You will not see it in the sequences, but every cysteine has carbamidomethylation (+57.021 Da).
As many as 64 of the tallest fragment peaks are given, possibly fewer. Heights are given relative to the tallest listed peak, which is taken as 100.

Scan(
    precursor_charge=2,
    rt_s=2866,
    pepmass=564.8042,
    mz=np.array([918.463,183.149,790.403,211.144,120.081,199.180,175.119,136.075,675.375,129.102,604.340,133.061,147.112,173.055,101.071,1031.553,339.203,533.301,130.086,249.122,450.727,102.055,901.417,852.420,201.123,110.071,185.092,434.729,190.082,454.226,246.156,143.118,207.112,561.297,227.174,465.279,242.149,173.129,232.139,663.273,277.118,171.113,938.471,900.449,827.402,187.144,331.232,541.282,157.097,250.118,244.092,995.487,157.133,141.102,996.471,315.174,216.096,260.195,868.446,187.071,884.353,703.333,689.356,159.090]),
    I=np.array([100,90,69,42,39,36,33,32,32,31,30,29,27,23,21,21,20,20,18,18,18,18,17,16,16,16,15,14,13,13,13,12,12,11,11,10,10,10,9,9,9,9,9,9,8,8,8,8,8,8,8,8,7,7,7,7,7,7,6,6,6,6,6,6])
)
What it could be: {"PLQDAASSLAR": "confident, 99%"}
Modifications: none | Monoisotopic mass: 1127.5935 Da | Precursor error: +0.3 ppm | Explained intensity: 50% | Bonds covered: 8 of 10 | Taxon: Marchantia polymorpha | Observed mass: 1127.594 Da
Matched peaks: 175.119: y1 +R; 246.156: y2 +A; 533.301: y5 +SSL; 604.340: y6 +A; 675.375: y7 +A; 790.403: y8 +D; 918.463: y9 +Q; 1031.553: y10 +L; 211.144: b2 +PL; 339.203: b3 +Q; 454.226: b4 +D; 900.449: y9-H2O; 450.727: y9-H2O(2+); 183.149: a2; 173.129: internal SL-CO; 187.071: internal DA; 201.123: internal SL; 216.096: internal QD-CO; 242.149: internal LQ; 244.092: internal QD; 101.071: imm Q

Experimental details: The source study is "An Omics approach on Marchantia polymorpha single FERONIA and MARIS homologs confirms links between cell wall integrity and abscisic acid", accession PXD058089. Organism: Marchantia polymorpha. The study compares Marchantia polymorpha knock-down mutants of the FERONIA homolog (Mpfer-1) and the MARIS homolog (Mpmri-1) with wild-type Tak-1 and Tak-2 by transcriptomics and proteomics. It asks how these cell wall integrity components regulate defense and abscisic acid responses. Digestion was done with trypsin. MS2 spectra: HCD, acquired on Q Exactive Plus.